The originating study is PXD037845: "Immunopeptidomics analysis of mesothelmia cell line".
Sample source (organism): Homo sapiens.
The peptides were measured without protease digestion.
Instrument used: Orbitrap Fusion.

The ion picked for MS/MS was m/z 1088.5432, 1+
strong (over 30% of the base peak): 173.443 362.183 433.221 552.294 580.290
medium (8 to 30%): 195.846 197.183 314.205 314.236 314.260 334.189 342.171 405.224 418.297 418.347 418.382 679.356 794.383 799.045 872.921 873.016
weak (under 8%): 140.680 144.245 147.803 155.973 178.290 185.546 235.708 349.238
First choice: (-17.03)-QIHAFVDYL (prob. 0.99)
Mods: cyclisation to pyroglutamate on the N-terminus
Calculated mass: 1087.5338 Da
Explained intensity: 55%
Bonds covered: 5 of 8
Source protein: Dolichyl-diphosphooligosaccharide--protein glycosyltransferase subunit STT3A (STT3A, P46977)
Location: 278-286
Species: Homo sapiens
Order not fixed by the main ion series: Q1-H3, Y8-L9
Peak assignments: 362.183 (b3) | 433.221 (b4) | 580.290 (b5) | 552.294 (a5) | 405.224 (a4) | 794.383 (b7) | 679.356 (b6) | 334.189 (a3)